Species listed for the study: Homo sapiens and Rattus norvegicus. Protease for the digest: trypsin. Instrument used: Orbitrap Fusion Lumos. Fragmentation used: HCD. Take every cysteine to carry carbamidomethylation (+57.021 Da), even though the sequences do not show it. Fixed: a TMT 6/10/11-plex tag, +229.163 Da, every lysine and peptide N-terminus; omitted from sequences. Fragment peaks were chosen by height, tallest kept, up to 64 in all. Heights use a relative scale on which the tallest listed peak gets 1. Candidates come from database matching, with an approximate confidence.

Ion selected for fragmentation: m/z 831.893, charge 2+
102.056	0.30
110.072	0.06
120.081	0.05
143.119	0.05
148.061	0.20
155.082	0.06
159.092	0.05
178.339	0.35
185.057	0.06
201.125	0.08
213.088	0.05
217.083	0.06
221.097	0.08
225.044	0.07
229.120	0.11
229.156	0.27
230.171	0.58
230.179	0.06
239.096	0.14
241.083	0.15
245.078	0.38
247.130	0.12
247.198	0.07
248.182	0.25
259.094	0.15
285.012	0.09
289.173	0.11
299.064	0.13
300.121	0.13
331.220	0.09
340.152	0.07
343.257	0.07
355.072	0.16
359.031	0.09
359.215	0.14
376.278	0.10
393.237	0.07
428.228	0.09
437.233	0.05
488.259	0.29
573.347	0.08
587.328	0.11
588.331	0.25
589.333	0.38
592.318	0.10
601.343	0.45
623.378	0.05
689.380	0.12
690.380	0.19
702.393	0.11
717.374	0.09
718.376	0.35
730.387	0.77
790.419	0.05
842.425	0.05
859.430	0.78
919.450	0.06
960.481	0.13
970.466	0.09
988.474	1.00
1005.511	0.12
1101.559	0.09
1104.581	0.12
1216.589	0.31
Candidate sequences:
  EELEEELDEAVE | confident, 99%
Mods: only the fixed ones | Elemental formula: C67[13C]4H112N13[15N]O31 | Theoretical neutral mass: 1661.7722 Da | Bonds covered: 10 of 11 | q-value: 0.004 | Protein: Neuroendocrine convertase 2 (PCSK2, P16519) | Residues: 617-628 | Species: Homo sapiens | Observed mass: 1661.771 Da | Cleavage: one end was not made by the enzyme | Order not shown by the fragments: E9-A10
Peak labels: {"y1": 148.06, "y2": 247.13, "b1": 359.22, "b2": 488.26, "b3": 601.34, "b4": 730.39, "b5": 859.43, "b6": 988.47, "b7": 1101.56, "b8": 1216.59, "y2-H2O": 229.12, "b6-H2O": 970.47, "a1": 331.22, "a3": 573.35, "a4": 702.39, "a6": 960.48, "imm(E)": 102.06, "tag ion": 230.17}